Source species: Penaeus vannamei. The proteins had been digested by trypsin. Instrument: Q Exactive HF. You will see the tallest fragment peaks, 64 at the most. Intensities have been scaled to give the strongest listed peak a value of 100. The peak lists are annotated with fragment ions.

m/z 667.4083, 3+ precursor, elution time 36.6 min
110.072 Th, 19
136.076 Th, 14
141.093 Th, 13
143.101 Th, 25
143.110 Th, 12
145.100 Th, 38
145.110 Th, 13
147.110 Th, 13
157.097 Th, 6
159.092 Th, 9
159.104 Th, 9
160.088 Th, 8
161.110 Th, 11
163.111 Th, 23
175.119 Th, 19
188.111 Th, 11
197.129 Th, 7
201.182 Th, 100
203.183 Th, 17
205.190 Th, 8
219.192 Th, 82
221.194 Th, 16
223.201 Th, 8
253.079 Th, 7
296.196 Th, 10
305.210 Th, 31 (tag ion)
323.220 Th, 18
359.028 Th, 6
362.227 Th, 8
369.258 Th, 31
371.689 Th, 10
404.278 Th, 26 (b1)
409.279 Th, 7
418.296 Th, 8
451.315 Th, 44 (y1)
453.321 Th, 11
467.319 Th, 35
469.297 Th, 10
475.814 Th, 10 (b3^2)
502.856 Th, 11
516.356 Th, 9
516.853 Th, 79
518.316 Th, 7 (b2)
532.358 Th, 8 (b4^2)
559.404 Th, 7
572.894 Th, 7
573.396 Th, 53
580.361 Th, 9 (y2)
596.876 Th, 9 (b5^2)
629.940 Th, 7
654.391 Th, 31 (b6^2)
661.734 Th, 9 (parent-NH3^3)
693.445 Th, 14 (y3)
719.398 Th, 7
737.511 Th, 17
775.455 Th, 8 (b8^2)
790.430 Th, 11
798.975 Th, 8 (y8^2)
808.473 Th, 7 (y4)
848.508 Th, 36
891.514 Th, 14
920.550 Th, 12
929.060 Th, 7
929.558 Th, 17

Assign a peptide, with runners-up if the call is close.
{"(+304.21)-VNK(+304.21)LEDLEK(+304.21)": "99%"}

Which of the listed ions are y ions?
y1, y2, y3, y4 and y8.

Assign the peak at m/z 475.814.
The ion b3^2 gives the peak at m/z 475.814; it corresponds to the first 3 residues (VNK), charge 2+.

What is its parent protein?
Clathrin heavy chain (A0A1B1LJC9), residues 1617 to 1625 (shared; other genes: 1).